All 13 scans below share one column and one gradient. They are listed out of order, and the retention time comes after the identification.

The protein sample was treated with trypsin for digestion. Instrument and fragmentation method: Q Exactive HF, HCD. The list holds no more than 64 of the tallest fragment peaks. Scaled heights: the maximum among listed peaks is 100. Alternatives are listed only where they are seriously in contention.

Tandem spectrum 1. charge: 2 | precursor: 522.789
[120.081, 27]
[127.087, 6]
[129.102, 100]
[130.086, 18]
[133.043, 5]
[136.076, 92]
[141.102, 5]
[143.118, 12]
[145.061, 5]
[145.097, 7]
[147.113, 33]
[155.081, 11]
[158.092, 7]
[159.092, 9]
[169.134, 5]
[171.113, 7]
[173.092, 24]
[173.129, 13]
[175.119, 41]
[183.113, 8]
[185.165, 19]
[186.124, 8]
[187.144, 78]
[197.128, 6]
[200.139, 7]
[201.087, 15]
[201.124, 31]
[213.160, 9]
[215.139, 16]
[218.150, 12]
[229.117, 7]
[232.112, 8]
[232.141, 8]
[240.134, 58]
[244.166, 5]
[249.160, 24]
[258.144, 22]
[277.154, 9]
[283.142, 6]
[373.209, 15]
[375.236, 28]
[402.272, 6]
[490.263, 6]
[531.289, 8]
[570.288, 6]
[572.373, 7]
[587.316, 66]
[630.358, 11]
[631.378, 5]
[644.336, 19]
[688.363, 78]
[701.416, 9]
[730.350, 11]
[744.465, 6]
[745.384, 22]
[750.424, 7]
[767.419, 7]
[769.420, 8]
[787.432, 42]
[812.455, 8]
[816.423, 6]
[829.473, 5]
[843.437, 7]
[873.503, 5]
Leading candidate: GSLVTPDSLR
Posterior probability: 99%
Runners-up: nothing close
Annotated peaks: {"b2": 145.061, "y1-17": 158.092, "y1": 175.119, "b3-18": 240.134, "b3": 258.144, "y3": 375.236, "y4": 490.263, "y5-17": 570.288, "y5": 587.316, "y6": 688.363, "y7-18": 769.420, "y7": 787.432}
Recorded at 23.6 min

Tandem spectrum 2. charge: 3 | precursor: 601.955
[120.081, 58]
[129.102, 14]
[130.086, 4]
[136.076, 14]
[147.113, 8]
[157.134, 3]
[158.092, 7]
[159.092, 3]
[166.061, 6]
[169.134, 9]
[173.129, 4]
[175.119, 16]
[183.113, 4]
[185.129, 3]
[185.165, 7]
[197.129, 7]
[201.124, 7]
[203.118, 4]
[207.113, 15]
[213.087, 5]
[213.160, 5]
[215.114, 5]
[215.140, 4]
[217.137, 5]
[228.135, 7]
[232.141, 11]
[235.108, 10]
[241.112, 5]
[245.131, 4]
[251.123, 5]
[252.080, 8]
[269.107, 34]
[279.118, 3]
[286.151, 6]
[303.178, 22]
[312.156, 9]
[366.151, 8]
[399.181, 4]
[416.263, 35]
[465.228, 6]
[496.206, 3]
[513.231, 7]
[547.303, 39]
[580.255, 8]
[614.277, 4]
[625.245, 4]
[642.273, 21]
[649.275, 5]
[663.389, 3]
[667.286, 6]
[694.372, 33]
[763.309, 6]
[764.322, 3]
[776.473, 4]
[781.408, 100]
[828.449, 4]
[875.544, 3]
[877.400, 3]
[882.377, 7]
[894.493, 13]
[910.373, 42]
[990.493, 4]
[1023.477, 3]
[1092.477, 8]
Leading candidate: MHPVDSNEISFMLAGR
Posterior probability: 99%
Runners-up: nothing close
Annotated peaks: {"Imm-F": 120.081, "internal-LA-28": 157.134, "y1-17": 158.092, "internal-PV-28": 169.134, "internal-IS-28": 173.129, "y1": 175.119, "internal-IS-18": 183.113, "internal-LA": 185.129, "internal-PV": 197.129, "internal-IS": 201.124, "internal-SF-28": 207.113, "y2-17": 215.114, "internal-ML-28": 217.137, "y2": 232.141, "internal-SF": 235.108, "a2": 241.112, "internal-ML": 245.131, "internal-FM-28": 251.123, "b2": 269.107, "internal-FM": 279.118, "y3-17": 286.151, "y3": 303.178, "internal-PVD": 312.156, "internal-SFM": 366.151, "y4": 416.263, "b4": 465.228, "internal-PVDSN": 513.231, "y5": 547.303, "b5": 580.255, "internal-PVDSNE": 642.273, "b6-18": 649.275, "b6": 667.286, "y6": 694.372, "y7": 781.408, "a8": 882.377, "y8": 894.493, "b8": 910.373, "b10-18": 1092.477}
Recorded at 34.6 min

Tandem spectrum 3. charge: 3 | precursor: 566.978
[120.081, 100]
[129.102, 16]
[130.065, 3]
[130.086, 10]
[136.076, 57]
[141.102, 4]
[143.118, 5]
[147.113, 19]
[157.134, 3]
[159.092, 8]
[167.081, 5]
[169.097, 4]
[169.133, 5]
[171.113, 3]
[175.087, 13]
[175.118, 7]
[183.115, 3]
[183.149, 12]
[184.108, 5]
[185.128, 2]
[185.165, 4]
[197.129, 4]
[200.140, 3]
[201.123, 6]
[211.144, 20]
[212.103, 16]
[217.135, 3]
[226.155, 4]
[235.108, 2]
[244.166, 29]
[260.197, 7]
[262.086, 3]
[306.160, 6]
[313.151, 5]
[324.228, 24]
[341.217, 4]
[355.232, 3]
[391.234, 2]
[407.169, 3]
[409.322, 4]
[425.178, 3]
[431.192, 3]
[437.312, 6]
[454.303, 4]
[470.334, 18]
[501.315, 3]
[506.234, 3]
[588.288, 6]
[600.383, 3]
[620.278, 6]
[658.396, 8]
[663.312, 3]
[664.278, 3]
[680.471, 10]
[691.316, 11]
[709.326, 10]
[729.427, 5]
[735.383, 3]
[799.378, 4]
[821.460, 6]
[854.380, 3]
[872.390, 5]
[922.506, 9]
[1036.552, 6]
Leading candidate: ETGHVNAYFPLLIPK
Posterior probability: 99%
Runners-up: nothing close
Annotated peaks: {"Imm-F": 120.081, "y1-18": 129.102, "y1-17": 130.086, "Imm-Y": 136.076, "y1": 147.113, "internal-PL-28": 183.149, "internal-PL": 211.144, "y2-18": 226.155, "internal-AY": 235.108, "y2": 244.166, "internal-PLL": 324.228, "b4-18": 407.169, "b4": 425.178, "internal-PLLI": 437.312, "y4": 470.334, "b5-18": 506.234, "b6-18": 620.278, "y6": 680.471, "b7-18": 691.316, "b7": 709.326, "b8-18": 854.380, "b8": 872.390}
Recorded at 38.4 min

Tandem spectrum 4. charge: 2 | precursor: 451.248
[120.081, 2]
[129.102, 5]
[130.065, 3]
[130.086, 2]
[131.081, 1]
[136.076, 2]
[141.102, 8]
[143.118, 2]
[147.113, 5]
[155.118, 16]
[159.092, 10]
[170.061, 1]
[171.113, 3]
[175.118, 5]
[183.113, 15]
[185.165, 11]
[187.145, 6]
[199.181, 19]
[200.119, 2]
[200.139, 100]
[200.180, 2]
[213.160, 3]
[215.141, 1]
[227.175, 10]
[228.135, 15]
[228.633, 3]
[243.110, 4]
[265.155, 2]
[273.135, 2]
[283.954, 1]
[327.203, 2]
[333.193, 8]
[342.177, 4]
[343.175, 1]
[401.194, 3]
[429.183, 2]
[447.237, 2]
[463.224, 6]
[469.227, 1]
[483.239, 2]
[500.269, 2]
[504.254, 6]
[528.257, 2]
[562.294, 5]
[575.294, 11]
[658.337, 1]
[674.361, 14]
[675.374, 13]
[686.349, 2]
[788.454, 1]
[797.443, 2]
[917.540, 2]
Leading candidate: NIVAGNWK
Posterior probability: 99%
Runners-up: nothing close
Annotated peaks: {"y1-18": 129.102, "y1-17": 130.086, "internal-VA-28": 143.118, "y1": 147.113, "Imm-W": 159.092, "internal-VA": 171.113, "internal-IV-28": 185.165, "a2": 200.139, "internal-IV": 213.160, "b2": 228.135, "internal-AGN": 243.110, "b3": 327.203, "y2": 333.193, "internal-VAGN": 342.177, "y3": 447.237, "y4": 504.254, "y5": 575.294, "y6": 674.361}
Recorded at 21.9 min

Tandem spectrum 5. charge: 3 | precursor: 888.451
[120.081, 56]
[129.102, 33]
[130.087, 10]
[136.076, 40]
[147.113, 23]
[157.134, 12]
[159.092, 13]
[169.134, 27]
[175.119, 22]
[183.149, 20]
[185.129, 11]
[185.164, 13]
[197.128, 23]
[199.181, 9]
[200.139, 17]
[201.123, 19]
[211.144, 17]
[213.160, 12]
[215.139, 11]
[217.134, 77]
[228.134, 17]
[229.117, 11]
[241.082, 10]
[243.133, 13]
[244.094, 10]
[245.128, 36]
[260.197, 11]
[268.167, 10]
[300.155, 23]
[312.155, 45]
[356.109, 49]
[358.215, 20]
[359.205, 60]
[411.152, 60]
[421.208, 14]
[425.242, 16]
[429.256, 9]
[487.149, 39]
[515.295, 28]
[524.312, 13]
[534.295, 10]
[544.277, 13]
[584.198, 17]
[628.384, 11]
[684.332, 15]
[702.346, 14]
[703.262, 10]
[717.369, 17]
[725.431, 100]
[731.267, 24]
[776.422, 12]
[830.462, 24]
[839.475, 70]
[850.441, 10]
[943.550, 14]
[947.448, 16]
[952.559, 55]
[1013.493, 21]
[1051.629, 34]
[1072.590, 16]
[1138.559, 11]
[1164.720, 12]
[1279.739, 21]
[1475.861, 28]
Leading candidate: [Gln->pyro-Glu]-QEDMPFLADGTPVDIVLNPLGVPSR
Posterior probability: 99%
Runners-up: nothing close
Annotated peaks: {"Imm-F": 120.081, "internal-LA-28": 157.134, "internal-PV-28": 169.134, "y1": 175.119, "internal-PL-28": 183.149, "internal-LA": 185.129, "internal-IV-28": 185.164, "internal-PV": 197.128, "internal-LN-28": 200.139, "internal-DI-28": 201.123, "internal-PL": 211.144, "internal-IV": 213.160, "internal-PF-28": 217.134, "internal-LN": 228.134, "internal-DI": 229.117, "b2": 241.082, "internal-ADG": 244.094, "internal-PF": 245.128, "internal-PLG": 268.167, "internal-LAD": 300.155, "internal-PVD": 312.155, "b3": 356.109, "internal-PFL": 358.215, "y3": 359.205, "internal-PVDI": 425.242, "b4": 487.149, "y5": 515.295, "internal-PVDIV": 524.312, "internal-PFLAD": 544.277, "b5": 584.198, "y6": 628.384, "y7": 725.431, "b6": 731.267, "y8": 839.475, "y9": 952.559, "y10": 1051.629, "y11": 1164.720, "y12": 1279.739, "y14": 1475.861}
Recorded at 51.3 min

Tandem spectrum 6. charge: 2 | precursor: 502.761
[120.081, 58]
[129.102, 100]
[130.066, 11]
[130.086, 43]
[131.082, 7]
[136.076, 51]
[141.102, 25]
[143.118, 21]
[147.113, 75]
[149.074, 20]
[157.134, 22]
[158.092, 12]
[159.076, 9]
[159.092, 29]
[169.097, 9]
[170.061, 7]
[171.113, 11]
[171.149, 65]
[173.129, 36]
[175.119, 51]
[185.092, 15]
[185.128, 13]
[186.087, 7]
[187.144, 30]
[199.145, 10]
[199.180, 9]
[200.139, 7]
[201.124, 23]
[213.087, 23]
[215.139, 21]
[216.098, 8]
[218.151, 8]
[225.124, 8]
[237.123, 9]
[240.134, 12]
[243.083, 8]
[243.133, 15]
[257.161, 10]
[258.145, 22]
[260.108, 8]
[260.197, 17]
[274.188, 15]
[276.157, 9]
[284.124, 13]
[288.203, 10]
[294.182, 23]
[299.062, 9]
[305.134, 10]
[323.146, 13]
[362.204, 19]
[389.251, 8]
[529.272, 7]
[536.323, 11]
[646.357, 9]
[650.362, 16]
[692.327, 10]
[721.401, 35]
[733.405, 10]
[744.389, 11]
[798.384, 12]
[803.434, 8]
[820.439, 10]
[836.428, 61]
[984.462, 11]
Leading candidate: APDANFTIR
Posterior probability: 99%
Runners-up: nothing close
Annotated peaks: {"Imm-F": 120.081, "a2": 141.102, "y1-17": 158.092, "b2": 169.097, "y1": 175.119, "b3": 284.124, "y2": 288.203, "y3": 389.251, "y4": 536.323, "y5": 650.362, "y6": 721.401, "y7": 836.428}
Recorded at 22.8 min

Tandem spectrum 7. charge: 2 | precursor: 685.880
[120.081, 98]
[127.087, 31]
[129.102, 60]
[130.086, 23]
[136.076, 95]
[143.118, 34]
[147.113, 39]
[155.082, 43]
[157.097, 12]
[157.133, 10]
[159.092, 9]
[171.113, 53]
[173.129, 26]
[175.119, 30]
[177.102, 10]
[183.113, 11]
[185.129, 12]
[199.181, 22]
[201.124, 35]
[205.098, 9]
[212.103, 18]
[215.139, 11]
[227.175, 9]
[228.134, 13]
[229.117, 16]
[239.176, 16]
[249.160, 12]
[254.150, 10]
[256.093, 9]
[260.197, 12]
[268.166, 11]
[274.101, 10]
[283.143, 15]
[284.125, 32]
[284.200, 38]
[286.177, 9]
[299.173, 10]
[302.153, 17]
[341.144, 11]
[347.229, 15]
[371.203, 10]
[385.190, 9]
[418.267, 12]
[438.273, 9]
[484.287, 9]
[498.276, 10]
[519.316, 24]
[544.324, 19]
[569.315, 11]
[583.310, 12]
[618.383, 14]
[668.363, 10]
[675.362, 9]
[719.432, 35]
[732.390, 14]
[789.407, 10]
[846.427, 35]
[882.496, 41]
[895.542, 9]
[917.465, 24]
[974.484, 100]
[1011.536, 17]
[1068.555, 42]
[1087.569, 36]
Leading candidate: VAIIGAGNMGGAIAR
Posterior probability: 99%
Runners-up: nothing close
Annotated peaks: {"a2": 143.118, "b2": 171.113, "y1": 175.119, "b3": 284.200, "internal-IGAG": 299.173, "y6": 544.324, "y7": 675.362, "y8": 789.407, "y9": 846.427, "y10": 917.465, "y11": 974.484, "y12": 1087.569}
Probable co-eluting peptide: FGPGEYTVTASLK (2+), giving y1 147.113, b2 205.098, y2 260.197, b3 302.153, y3 347.229, y4 418.267, y5 519.316, y6 618.383, y7 719.432, y8 882.496, y9 1011.536, y10 1068.555
Recorded at 29.3 min

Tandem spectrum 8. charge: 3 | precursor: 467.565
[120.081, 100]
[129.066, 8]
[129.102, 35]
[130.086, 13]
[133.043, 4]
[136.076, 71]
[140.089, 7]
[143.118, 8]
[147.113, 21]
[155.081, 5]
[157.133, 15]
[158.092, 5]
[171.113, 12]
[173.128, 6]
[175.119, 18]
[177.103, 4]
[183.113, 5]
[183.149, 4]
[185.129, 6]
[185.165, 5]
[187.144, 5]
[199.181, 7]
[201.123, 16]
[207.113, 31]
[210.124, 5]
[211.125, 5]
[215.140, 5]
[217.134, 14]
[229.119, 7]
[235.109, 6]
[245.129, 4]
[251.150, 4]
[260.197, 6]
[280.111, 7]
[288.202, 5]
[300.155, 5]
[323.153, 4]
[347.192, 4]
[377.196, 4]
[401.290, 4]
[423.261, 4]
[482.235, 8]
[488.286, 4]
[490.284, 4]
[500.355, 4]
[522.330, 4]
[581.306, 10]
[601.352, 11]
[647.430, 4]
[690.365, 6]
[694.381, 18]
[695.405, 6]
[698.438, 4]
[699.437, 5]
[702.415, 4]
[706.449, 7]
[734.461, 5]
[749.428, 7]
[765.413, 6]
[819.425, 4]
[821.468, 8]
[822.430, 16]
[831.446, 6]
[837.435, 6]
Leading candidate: VC[Carbamidomethyl]FYHLVYSGR
Posterior probability: 98%
Runners-up: nothing close
Annotated peaks: {"Imm-F": 120.081, "Imm-C(cam)": 133.043, "Imm-Y": 136.076, "y1-17": 158.092, "y1": 175.119, "y4": 482.235, "y5": 581.306, "y6": 694.381, "y7": 831.446}
Recorded at 29.5 min

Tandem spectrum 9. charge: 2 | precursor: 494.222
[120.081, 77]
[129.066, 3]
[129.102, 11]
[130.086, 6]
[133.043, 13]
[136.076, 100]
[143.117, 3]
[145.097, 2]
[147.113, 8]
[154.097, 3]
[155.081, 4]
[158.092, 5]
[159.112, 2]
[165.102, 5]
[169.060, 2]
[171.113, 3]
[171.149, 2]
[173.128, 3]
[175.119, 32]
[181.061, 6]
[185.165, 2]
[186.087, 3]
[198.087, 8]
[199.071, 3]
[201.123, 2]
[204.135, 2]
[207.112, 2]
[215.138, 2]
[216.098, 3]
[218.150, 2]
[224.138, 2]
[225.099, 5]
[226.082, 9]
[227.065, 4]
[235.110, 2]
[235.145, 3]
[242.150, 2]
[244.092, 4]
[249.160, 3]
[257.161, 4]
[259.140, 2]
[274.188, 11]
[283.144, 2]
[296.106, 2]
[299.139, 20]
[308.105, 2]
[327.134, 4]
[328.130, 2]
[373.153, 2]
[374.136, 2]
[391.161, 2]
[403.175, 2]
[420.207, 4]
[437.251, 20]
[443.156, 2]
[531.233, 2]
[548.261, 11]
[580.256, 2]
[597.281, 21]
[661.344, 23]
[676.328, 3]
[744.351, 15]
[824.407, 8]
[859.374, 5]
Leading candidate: QDFC[Carbamidomethyl]YVR
Posterior probability: 99%
Runners-up: nothing close
Annotated peaks: {"Imm-F": 120.081, "Imm-C(cam)": 133.043, "Imm-Y": 136.076, "y1-17": 158.092, "y1": 175.119, "a2": 216.098, "b2-18": 226.082, "b2-17": 227.065, "b2": 244.092, "y2-17": 257.161, "y2": 274.188, "internal-FC[Carbamidomethyl]": 308.105, "b3-18": 373.153, "b3-17": 374.136, "b3": 391.161, "y3": 437.251, "y4-17": 580.256, "y4": 597.281, "y5": 744.351, "y6": 859.374}
Recorded at 20.6 min

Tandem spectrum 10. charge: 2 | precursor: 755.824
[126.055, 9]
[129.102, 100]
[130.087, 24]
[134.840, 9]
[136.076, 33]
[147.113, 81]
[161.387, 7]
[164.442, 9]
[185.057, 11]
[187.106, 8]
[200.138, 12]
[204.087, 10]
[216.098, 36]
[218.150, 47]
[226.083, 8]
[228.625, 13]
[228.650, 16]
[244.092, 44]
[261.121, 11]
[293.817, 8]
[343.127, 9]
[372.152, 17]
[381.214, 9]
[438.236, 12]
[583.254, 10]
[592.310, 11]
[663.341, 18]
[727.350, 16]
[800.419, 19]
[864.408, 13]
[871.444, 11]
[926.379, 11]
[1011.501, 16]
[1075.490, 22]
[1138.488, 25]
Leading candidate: NEQGM[Oxidation]AHAAM[Oxidation]GYAK
Posterior probability: 99%
Runners-up: nothing close
Annotated peaks: {"y1-18": 129.102, "y1-17": 130.087, "Imm-Y": 136.076, "y1": 147.113, "y2-18": 200.138, "a2": 216.098, "y2": 218.150, "b2-18": 226.083, "b2": 244.092, "b3": 372.152, "y3": 381.214, "y4": 438.236, "y6-64": 592.310, "y7": 727.350, "y8": 864.408, "y9-64": 871.444, "b9": 926.379}
Recorded at 11.7 min

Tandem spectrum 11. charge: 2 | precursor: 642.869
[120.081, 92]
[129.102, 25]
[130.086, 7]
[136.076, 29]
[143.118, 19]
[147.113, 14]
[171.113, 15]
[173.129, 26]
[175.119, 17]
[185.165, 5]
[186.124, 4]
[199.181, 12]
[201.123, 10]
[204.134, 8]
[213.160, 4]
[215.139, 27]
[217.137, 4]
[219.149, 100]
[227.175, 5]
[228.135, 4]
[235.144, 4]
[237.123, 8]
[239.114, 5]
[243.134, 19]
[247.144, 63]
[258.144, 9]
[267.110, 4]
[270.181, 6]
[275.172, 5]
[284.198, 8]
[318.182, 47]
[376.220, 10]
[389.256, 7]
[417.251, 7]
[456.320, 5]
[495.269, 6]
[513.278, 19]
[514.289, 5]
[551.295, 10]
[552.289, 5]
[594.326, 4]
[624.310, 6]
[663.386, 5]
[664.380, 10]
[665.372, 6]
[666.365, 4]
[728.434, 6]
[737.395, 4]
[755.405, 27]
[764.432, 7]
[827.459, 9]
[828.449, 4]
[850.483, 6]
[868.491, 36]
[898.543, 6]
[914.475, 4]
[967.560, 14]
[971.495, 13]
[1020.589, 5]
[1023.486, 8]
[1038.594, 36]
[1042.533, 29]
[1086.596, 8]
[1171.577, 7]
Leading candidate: FVAVLIEHTAGK
Posterior probability: 99%
Runners-up: nothing close
Annotated peaks: {"Imm-F": 120.081, "y1-18": 129.102, "y1-17": 130.086, "internal-VA-28": 143.118, "y1": 147.113, "internal-VA": 171.113, "internal-VL-28": 185.165, "y2-18": 186.124, "internal-LI-28": 199.181, "y2": 204.134, "internal-VL": 213.160, "internal-IE-28": 215.139, "a2": 219.149, "internal-LI": 227.175, "internal-HT": 239.114, "internal-IE": 243.134, "b2": 247.144, "y3-17": 258.144, "internal-EH": 267.110, "internal-VAV": 270.181, "y3": 275.172, "internal-AVL": 284.198, "b3": 318.182, "y4": 376.220, "a4": 389.256, "b4": 417.251, "y5-18": 495.269, "y5": 513.278, "y6-18": 624.310, "y7-18": 737.395, "y7": 755.405, "y8-18": 850.483, "y8": 868.491, "y9": 967.560, "y10-18": 1020.589, "y10": 1038.594}
Recorded at 26.9 min

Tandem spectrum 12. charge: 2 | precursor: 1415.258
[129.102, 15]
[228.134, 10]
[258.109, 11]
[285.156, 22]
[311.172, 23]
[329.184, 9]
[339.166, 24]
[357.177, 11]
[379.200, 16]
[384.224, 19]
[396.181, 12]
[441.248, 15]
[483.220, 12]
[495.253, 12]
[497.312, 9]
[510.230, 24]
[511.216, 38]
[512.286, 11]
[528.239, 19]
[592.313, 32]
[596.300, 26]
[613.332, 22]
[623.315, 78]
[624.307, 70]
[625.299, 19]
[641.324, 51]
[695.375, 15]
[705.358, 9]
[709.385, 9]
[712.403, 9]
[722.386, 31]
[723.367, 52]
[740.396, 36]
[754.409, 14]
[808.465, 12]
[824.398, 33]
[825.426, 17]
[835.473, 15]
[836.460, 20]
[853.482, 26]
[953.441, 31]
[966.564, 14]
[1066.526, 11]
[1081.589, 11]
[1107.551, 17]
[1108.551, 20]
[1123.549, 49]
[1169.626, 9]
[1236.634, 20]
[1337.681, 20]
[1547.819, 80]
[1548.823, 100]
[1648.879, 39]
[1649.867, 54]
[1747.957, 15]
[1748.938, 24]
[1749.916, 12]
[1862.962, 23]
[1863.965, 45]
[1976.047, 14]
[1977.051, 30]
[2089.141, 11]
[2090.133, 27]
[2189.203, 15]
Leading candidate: EAGVGDIVLLDVTPLTLGIETMGGVMTK
Posterior probability: 99%
Runners-up: nothing close
Annotated peaks: {"y1-18": 129.102, "internal-AGV": 228.134, "b3": 258.109, "internal-AGVG": 285.156, "a4": 329.184, "b4-18": 339.166, "b4": 357.177, "y3": 379.200, "b6-18": 511.216, "y6": 592.313, "y8": 824.398, "b9-18": 836.460, "y9": 953.441, "y10": 1066.526, "y11": 1123.549, "y12": 1236.634, "y13": 1337.681, "y15": 1547.819, "y15 M+1": 1548.823, "y16": 1648.879, "y18": 1862.962, "y18 M+1": 1863.965, "y19": 1976.047, "y19 M+1": 1977.051, "y20": 2089.141}
Recorded at 52.7 min

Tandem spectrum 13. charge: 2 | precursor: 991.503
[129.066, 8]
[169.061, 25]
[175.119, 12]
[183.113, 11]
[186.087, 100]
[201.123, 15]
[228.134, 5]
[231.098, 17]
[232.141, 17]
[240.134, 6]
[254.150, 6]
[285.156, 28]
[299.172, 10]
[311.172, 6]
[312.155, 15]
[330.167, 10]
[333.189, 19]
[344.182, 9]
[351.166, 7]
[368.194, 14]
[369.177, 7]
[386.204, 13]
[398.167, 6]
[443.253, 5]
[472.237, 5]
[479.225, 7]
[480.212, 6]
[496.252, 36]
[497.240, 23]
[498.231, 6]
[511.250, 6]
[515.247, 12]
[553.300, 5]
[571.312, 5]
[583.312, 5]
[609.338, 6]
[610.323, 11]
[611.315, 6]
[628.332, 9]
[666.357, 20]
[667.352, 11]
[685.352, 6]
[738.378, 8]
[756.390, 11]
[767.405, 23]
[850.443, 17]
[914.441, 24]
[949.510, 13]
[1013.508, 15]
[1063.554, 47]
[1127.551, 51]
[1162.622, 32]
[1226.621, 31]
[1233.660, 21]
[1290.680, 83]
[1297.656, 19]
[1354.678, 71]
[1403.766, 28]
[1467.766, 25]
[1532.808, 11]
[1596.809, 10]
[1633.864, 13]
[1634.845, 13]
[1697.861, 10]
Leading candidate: GQVTELGAVNVM[Oxidation]TGIYTGR
Posterior probability: 99%
Runners-up: nothing close
Annotated peaks: {"internal-GA": 129.066, "b2-17": 169.061, "y1": 175.119, "internal-VT-18": 183.113, "b2": 186.087, "internal-VT": 201.123, "internal-QV": 228.134, "internal-TE": 231.098, "y2": 232.141, "b3": 285.156, "internal-VTE-18": 312.155, "internal-VTE": 330.167, "y3": 333.189, "internal-TEL": 344.182, "b4-18": 368.194, "b4-17": 369.177, "b4": 386.204, "internal-VTEL": 443.253, "y4-17": 479.225, "y4": 496.252, "b5-18": 497.240, "b5": 515.247, "y5": 609.338, "b6-18": 610.323, "b6": 628.332, "y6": 666.357, "b7": 685.352, "b8-18": 738.378, "b8": 756.390, "y7": 767.405, "y8-64": 850.443, "y8": 914.441, "y9-64": 949.510, "y9": 1013.508, "y10-64": 1063.554, "y10": 1127.551, "y11-64": 1162.622, "y11": 1226.621, "y12-64": 1233.660, "y13-64": 1290.680, "y12": 1297.656, "y13": 1354.678, "y14-64": 1403.766, "y14": 1467.766, "y15-64": 1532.808, "y15": 1596.809, "y16-64": 1633.864, "y16": 1697.861}
Recorded at 31.3 min